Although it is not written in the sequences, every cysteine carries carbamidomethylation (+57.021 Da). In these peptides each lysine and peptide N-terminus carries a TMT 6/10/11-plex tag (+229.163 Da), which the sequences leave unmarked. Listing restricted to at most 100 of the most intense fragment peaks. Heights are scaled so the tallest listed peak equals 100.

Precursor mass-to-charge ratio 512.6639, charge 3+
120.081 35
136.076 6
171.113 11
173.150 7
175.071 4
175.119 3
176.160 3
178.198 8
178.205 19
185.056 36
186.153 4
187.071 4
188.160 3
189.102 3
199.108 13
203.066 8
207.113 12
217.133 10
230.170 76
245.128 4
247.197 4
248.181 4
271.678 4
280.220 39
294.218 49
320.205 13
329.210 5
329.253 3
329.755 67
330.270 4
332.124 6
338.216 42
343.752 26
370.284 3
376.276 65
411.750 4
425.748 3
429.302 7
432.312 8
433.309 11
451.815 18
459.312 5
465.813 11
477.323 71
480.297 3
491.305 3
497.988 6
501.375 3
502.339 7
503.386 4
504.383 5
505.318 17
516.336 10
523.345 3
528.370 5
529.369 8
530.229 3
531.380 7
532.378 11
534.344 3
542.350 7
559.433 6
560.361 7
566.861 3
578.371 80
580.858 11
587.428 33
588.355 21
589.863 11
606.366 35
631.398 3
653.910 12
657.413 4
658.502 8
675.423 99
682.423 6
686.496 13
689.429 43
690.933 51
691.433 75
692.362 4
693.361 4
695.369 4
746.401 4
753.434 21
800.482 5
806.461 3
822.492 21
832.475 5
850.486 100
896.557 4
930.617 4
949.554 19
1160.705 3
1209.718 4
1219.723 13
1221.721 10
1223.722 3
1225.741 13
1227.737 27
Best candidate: KVPFTEK
Match confidence: secure
Modifications: only the fixed ones
Molecular formula: C64[13C]12H125N12[15N]3O17
Calculated monoisotopic mass: 1534.9691 Da
Mass error: +0.5 ppm
Intensity explained: 35%
Observed mass: 1534.970 Da
Order not fixed by the main ion series: none
Ion assignments:
376.276,y1 +K
505.318,y2 +E
606.366,y3 +T
753.434,y4 +F
850.486,y5 +P
425.748,y5++
949.554,y6 +V
587.428,b1 +K
294.218,b1++
686.496,b2 +V
343.752,b2++
930.617,b4 +PF
465.813,b4++
516.336,b5++ +T
1160.705,b6 +E
580.858,b6++
588.355,y3-H2O
832.475,y5-H2O
559.433,a1
658.502,a2
120.081,imm(F)
230.170,whole tag

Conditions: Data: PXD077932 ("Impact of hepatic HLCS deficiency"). Species: Mus musculus. The protein sample was treated with trypsin for digestion. Tandem mass spectra were obtained on Orbitrap Fusion Lumos by means of HCD fragmentation.